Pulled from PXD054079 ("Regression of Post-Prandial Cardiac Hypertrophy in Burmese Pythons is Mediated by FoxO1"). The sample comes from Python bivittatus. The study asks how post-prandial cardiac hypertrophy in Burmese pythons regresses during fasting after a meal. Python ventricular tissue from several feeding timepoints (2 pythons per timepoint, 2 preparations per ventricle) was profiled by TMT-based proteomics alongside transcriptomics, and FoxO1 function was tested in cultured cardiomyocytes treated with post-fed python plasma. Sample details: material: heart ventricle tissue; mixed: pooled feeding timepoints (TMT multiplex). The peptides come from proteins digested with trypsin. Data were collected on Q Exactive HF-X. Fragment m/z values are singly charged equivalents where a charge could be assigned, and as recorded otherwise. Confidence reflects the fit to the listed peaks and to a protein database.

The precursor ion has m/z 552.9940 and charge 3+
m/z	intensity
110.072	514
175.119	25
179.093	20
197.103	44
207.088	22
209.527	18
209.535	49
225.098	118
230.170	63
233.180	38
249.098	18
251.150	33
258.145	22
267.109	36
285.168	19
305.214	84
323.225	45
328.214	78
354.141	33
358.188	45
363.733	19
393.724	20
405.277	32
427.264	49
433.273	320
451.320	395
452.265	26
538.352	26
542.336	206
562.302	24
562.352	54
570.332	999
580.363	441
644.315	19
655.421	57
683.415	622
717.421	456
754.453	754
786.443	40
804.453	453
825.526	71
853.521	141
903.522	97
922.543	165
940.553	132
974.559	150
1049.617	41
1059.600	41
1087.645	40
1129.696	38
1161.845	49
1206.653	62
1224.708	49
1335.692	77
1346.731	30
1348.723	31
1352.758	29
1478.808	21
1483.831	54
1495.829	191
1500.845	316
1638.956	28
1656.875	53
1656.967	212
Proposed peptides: {"[+304.2071]-QHLAVSHEK[+304.2071]": "near certain, 99%"}
Molecular formula: C61[13C]14H123N17[15N]4O20
Mass error: -0.2 ppm
Bonds covered: 8 of 8
Source protein: E3 ubiquitin-protein ligase UBR4 (UBR4, A0A9F5IM08)
Position in protein: 1804-1812
Observed mass: 1655.960 Da
Residues whose order the peaks leave open: none
Fragment assignments: b2+ 570.332, b4+ 754.453, b3+ 683.415, imm H 110.072, y3+ 717.421, y4+ 804.453, y2+ 580.363, y1+ 451.320, b1+ 433.273, prec+ 1656.967, a2+ 542.336, b6-H2O+ 922.543, y6+ 974.559, b5+ 853.521, b6+ 940.553, internal-SH 225.098, y5+ 903.522, intact tag 305.214, a5+ 825.526, b8+ 1206.653, a3+ 655.421, y2-H2O+ 562.352, b5++ 427.264, y8+ 1224.708, internal-SH-CO 197.103, b7-H2O+ 1059.600, y4-H2O+ 786.443, y7+ 1087.645, internal-HE 267.109, internal-SHE 354.141, internal-HL 251.150, a1+ 405.277, y5++ 452.265, internal-SH-H2O 207.088, internal-AVS 258.145, y4-H2O++ 393.724, internal-HE-H2O 249.098